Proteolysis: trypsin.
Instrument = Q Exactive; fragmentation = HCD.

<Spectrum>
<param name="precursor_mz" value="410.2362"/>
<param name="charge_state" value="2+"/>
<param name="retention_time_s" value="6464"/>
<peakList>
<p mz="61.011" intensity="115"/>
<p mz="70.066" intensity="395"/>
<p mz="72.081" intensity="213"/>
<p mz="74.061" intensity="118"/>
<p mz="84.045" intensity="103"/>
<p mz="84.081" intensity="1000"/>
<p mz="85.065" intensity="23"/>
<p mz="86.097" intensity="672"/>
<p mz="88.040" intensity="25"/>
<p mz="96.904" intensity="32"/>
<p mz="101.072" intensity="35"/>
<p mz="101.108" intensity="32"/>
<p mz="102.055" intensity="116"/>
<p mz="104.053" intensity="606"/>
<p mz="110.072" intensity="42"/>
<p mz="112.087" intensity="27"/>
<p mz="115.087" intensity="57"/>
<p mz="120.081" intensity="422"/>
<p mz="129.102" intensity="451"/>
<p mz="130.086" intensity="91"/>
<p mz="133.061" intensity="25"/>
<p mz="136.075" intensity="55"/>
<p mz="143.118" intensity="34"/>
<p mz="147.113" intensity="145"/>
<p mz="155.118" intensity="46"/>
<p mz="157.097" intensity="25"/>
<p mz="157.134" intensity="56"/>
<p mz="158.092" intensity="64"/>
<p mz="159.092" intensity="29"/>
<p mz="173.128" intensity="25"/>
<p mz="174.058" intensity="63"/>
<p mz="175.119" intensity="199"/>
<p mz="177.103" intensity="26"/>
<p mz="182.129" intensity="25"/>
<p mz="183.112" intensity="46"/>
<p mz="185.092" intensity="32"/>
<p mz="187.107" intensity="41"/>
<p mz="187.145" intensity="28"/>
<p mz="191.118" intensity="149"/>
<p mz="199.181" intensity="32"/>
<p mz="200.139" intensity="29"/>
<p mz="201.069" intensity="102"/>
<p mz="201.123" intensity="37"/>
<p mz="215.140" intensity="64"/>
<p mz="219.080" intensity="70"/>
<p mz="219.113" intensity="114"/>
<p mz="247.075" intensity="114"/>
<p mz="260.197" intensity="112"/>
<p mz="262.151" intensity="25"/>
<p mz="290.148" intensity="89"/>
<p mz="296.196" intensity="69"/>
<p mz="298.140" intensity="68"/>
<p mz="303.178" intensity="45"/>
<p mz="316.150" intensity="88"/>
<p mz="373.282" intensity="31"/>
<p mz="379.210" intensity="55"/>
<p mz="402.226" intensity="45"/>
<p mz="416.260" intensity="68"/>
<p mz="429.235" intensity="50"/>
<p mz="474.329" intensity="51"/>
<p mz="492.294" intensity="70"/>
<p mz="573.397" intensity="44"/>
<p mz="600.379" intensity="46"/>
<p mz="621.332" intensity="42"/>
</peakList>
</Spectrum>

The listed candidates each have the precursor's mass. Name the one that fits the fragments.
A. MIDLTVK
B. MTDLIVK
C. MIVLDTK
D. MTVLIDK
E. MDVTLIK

Candidate E: MDVTLIK. Series b and y, matched ions: 1 for A, 1 for B, 1 for C, 1 for D and 6 for E.

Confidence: almost certain, 98%
Ion assignments:
84.081	immonium K-NH3
86.097	immonium L/I
104.053	immonium M
129.102	y1-H2O
72.081	immonium V
147.113	y1
74.061	immonium T
247.075	b2
260.197	y2
130.086	y1-NH3
316.150	internal-DVT
219.080	a2
298.140	internal-DVT-H2O
474.329	y4
429.235	internal-DVTL
573.397	y5
101.108	immonium K
373.282	y3
88.040	immonium D